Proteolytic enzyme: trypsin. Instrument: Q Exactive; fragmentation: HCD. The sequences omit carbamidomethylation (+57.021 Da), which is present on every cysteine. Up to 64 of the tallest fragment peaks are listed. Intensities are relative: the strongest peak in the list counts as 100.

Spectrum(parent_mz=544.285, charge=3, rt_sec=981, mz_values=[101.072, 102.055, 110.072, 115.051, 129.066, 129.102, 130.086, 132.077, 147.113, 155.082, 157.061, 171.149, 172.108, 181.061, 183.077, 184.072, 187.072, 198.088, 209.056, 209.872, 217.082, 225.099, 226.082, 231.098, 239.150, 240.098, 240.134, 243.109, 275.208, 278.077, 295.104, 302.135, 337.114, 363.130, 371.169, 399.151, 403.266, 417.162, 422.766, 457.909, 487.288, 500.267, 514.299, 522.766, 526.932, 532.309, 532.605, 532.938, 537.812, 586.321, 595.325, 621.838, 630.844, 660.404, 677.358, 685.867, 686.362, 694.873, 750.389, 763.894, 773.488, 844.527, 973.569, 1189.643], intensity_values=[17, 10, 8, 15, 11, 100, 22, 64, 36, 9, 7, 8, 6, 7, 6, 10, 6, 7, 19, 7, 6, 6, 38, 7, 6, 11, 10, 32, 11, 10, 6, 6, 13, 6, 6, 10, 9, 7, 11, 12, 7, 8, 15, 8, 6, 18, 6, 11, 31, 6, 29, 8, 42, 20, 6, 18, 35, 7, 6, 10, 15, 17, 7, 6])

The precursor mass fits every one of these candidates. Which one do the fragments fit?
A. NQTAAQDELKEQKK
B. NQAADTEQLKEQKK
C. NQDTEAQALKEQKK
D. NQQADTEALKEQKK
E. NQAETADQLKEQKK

D, peptide NQQADTEALKEQKK. Compare the matched b and y ions: 8 for A, 8 for B, 10 for C, 17 for D and 8 for E.

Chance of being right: 99%
Peak annotations: y1 +K at 147.113; y2 +K at 275.208; y3 +Q at 403.266; y4 +E at 532.309; y5 +K at 660.404; y6 +L at 773.488; y7 +A at 844.527; y7^2+ at 422.766; y8 +E at 973.569; y8^2+ at 487.288; y9^2+ +T at 537.812; y10 +D at 1189.643; y10^2+ at 595.325; y11^2+ +A at 630.844; y12^2+ +Q at 694.873; b2 +NQ at 243.109; b3 +Q at 371.169; y1-H2O at 129.102; y1-NH3 at 130.086; y4-H2O at 514.299; y10-H2O^2+ at 586.321; y11-H2O^2+ at 621.838; y12-H2O^2+ at 685.867; y12-NH3^2+ at 686.362; y13-NH3^2+ at 750.389; b2-H2O at 225.099; b2-NH3 at 226.082; int AD at 187.072; int DT at 217.082; int TE at 231.098; int TEA at 302.135; int ADTE at 417.162; Imm-Q at 101.072; Imm-E at 102.055